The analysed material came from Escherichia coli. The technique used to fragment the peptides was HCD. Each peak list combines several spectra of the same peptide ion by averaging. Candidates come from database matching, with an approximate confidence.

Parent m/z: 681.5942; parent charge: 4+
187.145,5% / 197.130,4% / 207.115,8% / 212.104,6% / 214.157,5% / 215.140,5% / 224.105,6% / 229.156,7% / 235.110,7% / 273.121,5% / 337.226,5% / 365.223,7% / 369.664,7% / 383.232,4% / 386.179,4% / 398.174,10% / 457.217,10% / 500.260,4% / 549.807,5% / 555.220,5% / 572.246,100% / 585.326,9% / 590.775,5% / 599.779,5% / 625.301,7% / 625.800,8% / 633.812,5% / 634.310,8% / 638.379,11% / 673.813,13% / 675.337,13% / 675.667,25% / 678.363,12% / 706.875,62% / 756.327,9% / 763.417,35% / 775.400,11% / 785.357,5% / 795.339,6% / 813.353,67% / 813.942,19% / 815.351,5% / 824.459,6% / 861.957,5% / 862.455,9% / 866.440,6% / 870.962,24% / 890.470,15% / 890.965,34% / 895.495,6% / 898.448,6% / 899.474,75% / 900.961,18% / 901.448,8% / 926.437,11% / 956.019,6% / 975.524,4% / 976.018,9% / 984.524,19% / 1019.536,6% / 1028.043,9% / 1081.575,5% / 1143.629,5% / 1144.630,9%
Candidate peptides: {"RDNADPSGLGNTLGWAWAWPLNRR": "99%"}
Theoretical neutral mass: 2722.3477 Da; Source protein: Formate dehydrogenase-O major subunit (fdoG, P32176); Protein positions: 754-777; Taxon: Escherichia coli; Order taken from the database: R1-N3, W17-R24
Peaks accounted for: 187.145 = internal-TL-CO | 197.130 = internal-TL-H2O | 215.140 = internal-TL | 273.121 = internal-GNT | 369.664 = b7-H2O(2+) | 386.179 = b3 | 398.174 = b8-H2O(2+) | 457.217 = b4 | 549.807 = y8(2+) | 555.220 = b5-NH3 | 572.246 = b5 | 585.326 = y9(2+) | 590.775 = b12-H2O(2+) | 599.779 = b12(2+) | 638.379 = y5-NH3 | 678.363 = y10(2+) | 706.875 = y11(2+) | 756.327 = b7 | 763.417 = y12(2+) | 785.357 = a8 | 795.339 = b8-H2O | 813.353 = b8 | 813.942 = y13(2+) | 824.459 = y6-NH3 | 861.957 = y14-H2O(2+) | 862.455 = y14-NH3(2+) | 870.962 = y14(2+) | 890.470 = y15-H2O(2+) | 890.965 = y15-NH3(2+) | 895.495 = y7-NH3 | 898.448 = a9 | 899.474 = y15(2+) | 926.437 = b9 | 956.019 = y16(2+) | 975.524 = y17-H2O(2+) | 976.018 = y17-NH3(2+) | 984.524 = y17(2+) | 1019.536 = y18-NH3(2+) | 1028.043 = y18(2+) | 1081.575 = y8-NH3